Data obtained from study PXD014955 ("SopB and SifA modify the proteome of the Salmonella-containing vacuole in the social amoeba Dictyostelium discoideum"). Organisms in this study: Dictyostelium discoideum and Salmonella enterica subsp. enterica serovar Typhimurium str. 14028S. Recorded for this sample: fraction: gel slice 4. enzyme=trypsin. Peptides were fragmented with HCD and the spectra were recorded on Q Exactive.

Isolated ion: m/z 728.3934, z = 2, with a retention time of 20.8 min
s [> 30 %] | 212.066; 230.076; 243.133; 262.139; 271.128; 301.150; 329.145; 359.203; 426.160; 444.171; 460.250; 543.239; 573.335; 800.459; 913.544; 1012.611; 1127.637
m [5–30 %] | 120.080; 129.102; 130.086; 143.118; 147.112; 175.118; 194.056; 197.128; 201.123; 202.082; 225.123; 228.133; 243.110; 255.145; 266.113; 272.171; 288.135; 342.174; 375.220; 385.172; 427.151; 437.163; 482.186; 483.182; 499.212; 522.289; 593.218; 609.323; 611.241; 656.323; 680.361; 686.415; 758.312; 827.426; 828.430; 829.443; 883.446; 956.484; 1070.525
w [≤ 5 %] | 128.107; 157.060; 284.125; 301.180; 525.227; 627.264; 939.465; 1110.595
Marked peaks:
| m/z | ion |
|---|---|
| 175.118 | y(1) |
| 272.171 | y(2) |
| 359.203 | y(3) |
| 460.250 | y(4) |
| 573.335 | y(5) |
| 686.415 | y(6) |
| 800.459 | y(7) |
| 913.544 | y(8) |
| 1012.611 | y(9) |
| 1127.637 | y(10) |
| 230.076 | b(2) |
| 329.145 | b(3) |
| 444.171 | b(4) |
| 543.239 | b(5) |
| 656.323 | b(6) |
| 883.446 | b(8) |
| 255.145 | y(2)-NH3 |
| 342.174 | y(3)-NH3 |
| 212.066 | b(2)-H2O |
| 426.160 | b(4)-H2O |
| 525.227 | b(5)-H2O |
| 202.082 | a(2) |
| 301.150 | a(3) |
| 228.133 | int(IN) |
What it could be: {"[Formyl]-SNVDVINIITSPR": "80%", "S[Formyl]NVDVINIITSPR": "5%"}
The fragments leave the site open.
Organism: Dictyostelium discoideum
Neutral mass: 1454.772 Da